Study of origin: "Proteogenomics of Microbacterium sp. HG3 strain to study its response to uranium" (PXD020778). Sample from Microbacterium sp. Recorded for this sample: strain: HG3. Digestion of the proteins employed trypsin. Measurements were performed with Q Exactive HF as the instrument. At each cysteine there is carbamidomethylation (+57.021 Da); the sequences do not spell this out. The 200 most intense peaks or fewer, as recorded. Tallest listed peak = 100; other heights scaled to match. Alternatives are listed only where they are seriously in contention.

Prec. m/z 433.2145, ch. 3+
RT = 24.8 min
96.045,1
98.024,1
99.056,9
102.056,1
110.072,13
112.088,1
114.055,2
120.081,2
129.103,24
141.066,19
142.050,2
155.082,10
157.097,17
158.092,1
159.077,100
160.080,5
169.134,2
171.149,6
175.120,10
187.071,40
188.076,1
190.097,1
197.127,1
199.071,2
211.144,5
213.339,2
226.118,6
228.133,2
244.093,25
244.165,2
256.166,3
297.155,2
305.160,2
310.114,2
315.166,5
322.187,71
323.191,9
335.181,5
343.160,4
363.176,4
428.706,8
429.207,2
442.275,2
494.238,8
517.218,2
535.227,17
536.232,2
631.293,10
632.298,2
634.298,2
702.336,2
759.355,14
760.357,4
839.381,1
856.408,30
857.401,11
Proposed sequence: DAGVVPGAHGDFR
Conf.: high, 99%
PTMs: none; Molecular formula: C56H84N18O18; Monoisotopic mass: 1296.6211 Da; Cleavages seen: 10 of 12; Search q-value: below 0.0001; Precursor neutral mass: 1296.622 Da; Stretches of unproven order: D1-A2, G10-D11
Marked peaks:
imm. H: 110.072
imm. R-NH3: 112.088
imm. F: 120.081
internal GV-CO: 129.103
internal PG: 155.082
internal GV: 157.097
y(1)-NH3: 158.092
a(2): 159.077
a(2)+i: 160.080
internal VP-CO: 169.134
y(1): 175.120
b(2): 187.071
b(2)+i: 188.076
internal VP: 197.127
internal PGA: 226.118
internal AGV: 228.133
b(3): 244.093
internal GVV: 256.166
y(2)-NH3: 305.160
internal HGD: 310.114
a(4): 315.166
y(2): 322.187
y(2)+i: 323.191
b(4): 343.160
internal PGAH: 363.176
y(8)^2: 428.706
y(8)^2+i: 429.207
y(4): 494.238
internal PGAHGD: 535.227
internal PGAHGD+i: 536.232
y(5): 631.293
y(5)+i: 632.298
y(6): 702.336
y(7): 759.355
y(7)+i: 760.357
y(8)-NH3: 839.381
y(8): 856.408